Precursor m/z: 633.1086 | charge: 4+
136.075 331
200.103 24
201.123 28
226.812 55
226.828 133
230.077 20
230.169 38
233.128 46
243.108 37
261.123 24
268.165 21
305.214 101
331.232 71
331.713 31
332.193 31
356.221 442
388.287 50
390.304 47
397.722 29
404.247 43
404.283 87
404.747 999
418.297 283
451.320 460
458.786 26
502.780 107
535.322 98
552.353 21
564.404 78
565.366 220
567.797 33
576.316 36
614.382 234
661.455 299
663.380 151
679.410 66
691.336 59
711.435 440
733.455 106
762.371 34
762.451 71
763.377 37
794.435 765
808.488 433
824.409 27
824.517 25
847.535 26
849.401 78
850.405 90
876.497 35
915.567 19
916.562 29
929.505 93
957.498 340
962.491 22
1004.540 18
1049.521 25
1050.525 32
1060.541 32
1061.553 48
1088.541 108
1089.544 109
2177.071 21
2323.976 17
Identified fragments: y(1) +K[TMTpro] at 451.320; y(2) +L at 564.404; y(3) +P at 661.455; y(3)^2 at 331.232; y(4) +Y at 824.517; b(1) +[TMTpro]-V at 404.283; b(2) +M at 535.322; b(3) +Q at 663.380; b(4) +V at 762.451; b(5) +N at 876.497; b(6) +Q at 1004.540; y(4)-NH3^2 at 404.247; immonium Y at 136.075; intact tag at 305.214
Suggested sequence: [TMTpro]-VMQVNQFAQLNQYPLK[TMTpro]
Certainty: near certain, 99%
Calculated monoisotopic mass: 2528.4070 Da
Precursor error: -0.7 ppm
Bond coverage: 10 of 15
Apparently also in the isolation window: [TMTpro]-IFPAISLSAAQETSR (3+, m/z 632.36): b(2) at 565.366; y(6) at 691.336; b(4) at 733.455; y(7) at 762.371; y(8) at 849.401; y(9) at 962.491; y(10) at 1049.521

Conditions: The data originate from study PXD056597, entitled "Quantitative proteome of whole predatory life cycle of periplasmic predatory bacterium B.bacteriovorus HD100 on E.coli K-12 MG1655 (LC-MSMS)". The sample was sourced from Bdellovibrio bacteriovorus HD100. Sample conditions: strain: HD100 and K-12 MG1655; material: cell pellet; genotype: wild type; medium: Ca/HEPES buffer. The sample was digested using trypsin. Data were collected on Orbitrap Fusion Lumos.